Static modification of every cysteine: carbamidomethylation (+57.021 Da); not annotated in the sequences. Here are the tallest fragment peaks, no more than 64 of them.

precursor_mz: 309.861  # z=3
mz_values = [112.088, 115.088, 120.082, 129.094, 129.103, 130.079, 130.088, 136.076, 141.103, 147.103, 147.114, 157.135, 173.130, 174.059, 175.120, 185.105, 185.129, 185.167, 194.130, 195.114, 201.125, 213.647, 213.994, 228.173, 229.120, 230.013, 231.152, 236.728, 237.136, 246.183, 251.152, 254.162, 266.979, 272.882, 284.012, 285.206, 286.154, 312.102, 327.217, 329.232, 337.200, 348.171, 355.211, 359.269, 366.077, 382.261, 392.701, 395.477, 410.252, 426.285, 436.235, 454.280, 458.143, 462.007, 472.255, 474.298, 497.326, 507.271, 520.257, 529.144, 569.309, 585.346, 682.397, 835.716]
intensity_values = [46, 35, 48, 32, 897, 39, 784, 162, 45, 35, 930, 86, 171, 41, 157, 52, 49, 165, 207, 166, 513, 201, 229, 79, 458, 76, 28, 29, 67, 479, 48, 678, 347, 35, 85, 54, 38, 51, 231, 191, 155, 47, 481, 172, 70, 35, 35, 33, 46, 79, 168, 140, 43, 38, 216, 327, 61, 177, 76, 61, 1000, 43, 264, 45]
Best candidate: [Carbamyl]-MALPIIVK 50%; else ESRPVIVK 15%
The evidence is split between these peptides.
Observed mass: 926.561 Da
Fragment annotation for the leading candidate:
129.103 y1-H2O+
130.088 y1-NH3+
147.114 y1+
228.173 y2-H2O+
246.183 y2+
285.206 y5++
359.269 y3+
569.309 b5+
682.397 b6+

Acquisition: The specimen is from Homo sapiens. The proteins had been digested by trypsin. Acquired with HCD fragmentation.